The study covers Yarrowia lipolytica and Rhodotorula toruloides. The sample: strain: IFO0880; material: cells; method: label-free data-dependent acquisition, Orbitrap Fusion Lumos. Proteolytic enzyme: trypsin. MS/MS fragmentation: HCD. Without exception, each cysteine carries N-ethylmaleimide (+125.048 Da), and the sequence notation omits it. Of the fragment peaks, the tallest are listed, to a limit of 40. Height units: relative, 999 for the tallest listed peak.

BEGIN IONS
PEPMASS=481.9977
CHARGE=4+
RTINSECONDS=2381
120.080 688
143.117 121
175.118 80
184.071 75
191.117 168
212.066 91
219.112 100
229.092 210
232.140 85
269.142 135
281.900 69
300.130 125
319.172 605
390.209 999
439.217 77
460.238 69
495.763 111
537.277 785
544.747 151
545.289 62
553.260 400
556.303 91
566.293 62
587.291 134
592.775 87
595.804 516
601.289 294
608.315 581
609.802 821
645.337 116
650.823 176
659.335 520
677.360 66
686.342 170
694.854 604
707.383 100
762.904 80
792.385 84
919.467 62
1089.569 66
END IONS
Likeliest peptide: NNATAARPHDGLVAFASGR
How sure: 0.99
PTMs: none; Monoisotopic mass: 1923.9664 Da; Mass error: -2.4 ppm; Bond coverage: 11 of 18; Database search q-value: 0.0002; Organism: Rhodotorula toruloides; Measured neutral mass: 1923.962 Da; Order taken from the database: A5-G11
Matched peaks: 120.080 is imm. F, 175.118 is y1, 191.117 is int. AF-CO, 212.066 is b2-NH3, 219.112 is int. AF, 229.092 is b2, 232.140 is y2, 269.142 is y5 2+, 300.130 is b3, 319.172 is y3, 390.209 is y4, 537.277 is y5, 544.747 is b11-NH3 2+, 553.260 is b11 2+, 601.289 is b12-NH3 2+, 608.315 is y6, 609.802 is b12 2+, 650.823 is b13-NH3 2+, 659.335 is b13 2+, 686.342 is b14-NH3 2+, 694.854 is b14 2+, 707.383 is y7, 762.904 is y15 2+